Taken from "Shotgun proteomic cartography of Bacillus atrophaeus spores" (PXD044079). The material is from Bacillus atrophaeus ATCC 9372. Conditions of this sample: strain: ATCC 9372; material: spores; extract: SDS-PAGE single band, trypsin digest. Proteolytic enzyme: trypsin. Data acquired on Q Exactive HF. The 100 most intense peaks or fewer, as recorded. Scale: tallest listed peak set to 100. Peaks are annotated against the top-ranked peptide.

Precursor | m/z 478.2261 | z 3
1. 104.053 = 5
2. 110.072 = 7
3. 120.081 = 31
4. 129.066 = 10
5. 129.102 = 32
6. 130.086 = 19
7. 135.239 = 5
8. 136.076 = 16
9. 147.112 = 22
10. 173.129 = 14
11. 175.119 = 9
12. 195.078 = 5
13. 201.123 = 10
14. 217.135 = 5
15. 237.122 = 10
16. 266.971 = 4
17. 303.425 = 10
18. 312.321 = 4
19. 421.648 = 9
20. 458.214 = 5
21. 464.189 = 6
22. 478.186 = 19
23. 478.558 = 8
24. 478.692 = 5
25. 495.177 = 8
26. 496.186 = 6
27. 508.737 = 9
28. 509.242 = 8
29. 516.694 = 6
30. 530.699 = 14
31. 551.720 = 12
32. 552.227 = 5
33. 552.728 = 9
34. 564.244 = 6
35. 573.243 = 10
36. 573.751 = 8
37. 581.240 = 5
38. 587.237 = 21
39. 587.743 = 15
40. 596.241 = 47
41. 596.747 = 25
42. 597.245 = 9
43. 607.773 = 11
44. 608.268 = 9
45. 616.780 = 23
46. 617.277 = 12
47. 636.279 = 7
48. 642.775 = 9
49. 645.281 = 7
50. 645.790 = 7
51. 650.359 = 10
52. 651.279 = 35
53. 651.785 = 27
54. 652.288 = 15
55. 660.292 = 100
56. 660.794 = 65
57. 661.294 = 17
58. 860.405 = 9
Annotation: y1 at 147.112, y5 at 645.281, y9^2 at 508.737, y11^2 at 616.780, y12^2 at 660.292, b2 at 201.123, y1-18 at 129.102, y1-17 at 130.086, y11-18^2 at 607.773, y12-18^2 at 651.279, a2 at 173.129, immonium F at 120.081, y9^2 13C at 509.242, y11^2 13C at 617.277, y12-18^2 13C at 651.785, y12-18^2 13C2 at 652.288, y12^2 13C at 660.794, y12^2 13C2 at 661.294
Top candidate: ISSESVNAEFALK plus a calcium ion in place of two protons (+37.947 Da), site not determined 40%